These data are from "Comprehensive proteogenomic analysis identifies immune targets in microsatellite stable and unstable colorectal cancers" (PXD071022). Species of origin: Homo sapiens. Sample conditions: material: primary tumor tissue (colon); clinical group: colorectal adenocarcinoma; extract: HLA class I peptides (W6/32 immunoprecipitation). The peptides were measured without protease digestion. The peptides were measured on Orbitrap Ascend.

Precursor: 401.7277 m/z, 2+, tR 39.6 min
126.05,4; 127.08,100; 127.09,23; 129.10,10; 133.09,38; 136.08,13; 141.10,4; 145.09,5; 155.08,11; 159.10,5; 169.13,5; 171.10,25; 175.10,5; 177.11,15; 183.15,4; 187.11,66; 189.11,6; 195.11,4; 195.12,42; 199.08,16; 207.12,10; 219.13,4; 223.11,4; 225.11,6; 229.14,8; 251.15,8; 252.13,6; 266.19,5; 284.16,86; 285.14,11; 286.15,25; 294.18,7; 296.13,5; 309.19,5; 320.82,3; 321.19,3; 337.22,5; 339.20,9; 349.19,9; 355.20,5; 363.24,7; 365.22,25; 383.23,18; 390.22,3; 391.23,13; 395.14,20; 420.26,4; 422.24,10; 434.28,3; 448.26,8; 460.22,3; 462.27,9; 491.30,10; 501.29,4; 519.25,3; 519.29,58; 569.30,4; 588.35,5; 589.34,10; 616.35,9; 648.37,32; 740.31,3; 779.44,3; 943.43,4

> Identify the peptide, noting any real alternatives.
GPPPVAPPA, very high, 99%

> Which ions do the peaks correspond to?
284.16: y3 | 187.11: y2 | 519.29: b6 | 648.37: y7 | 365.22: internal PPVA | 127.09: a2 | 391.23: internal PPPV | 155.08: b2 | 491.30: a6 | 616.35: b7 | 349.19: b4 | 462.27: internal PPPVA | 448.26: b5 | 294.18: internal PPV | 252.13: b3 | 588.35: a7 | 355.20: y4 | 501.29: b6-H2O | 420.26: a5 | 321.19: a4

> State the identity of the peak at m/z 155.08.
The peak at m/z 155.08 is the ion b2, which here means the first 2 residues (GP), charge 1+.